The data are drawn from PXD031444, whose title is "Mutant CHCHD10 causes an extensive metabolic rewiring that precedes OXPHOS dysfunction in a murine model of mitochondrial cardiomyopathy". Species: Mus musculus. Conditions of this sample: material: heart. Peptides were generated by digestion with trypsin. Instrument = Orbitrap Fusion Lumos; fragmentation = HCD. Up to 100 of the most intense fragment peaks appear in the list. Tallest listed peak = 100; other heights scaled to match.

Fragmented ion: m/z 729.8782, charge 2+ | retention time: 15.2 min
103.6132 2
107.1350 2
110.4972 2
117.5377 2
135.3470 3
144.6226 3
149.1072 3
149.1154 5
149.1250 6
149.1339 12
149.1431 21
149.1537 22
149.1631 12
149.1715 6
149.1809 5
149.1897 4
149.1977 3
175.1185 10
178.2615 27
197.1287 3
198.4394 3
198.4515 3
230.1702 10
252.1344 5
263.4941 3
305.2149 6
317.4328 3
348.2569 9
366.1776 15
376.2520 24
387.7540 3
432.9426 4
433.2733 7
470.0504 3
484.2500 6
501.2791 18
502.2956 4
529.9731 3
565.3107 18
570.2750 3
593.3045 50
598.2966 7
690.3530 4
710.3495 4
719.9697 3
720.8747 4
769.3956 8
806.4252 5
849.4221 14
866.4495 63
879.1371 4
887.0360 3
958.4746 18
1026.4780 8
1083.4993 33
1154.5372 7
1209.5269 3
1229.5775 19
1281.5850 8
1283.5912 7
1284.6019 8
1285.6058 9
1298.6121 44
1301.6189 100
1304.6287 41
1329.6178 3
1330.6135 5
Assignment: [+304.2071]-AGC[+57.0215]PPGNPTAGR
Posterior probability: 99%
Mods: a TMTpro tag on the N-terminus and carbamidomethylation on C3; Chemical formula: C54[13C]7H100N18[15N]2O19S; Error: +3.3 ppm; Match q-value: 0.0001; Protein's organism: Mus musculus; Precursor neutral mass: 1457.742 Da; Order taken from the database: P5-N7, P8-G11
Matched peaks:
175.1185: y1
501.2791: y5
769.3956: y8
866.4495: y9
1026.4780: y10
1083.4993: y11
376.2520: b1
433.2733: b2
593.3045: b3
690.3530: b4
958.4746: b7
484.2500: y5-NH3
598.2966: y6-NH3
849.4221: y9-NH3
348.2569: a1
565.3107: a3
720.8747: precursor-H2O^2
252.1344: PPG internal
366.1776: PPGN internal
305.2149: cleaved tag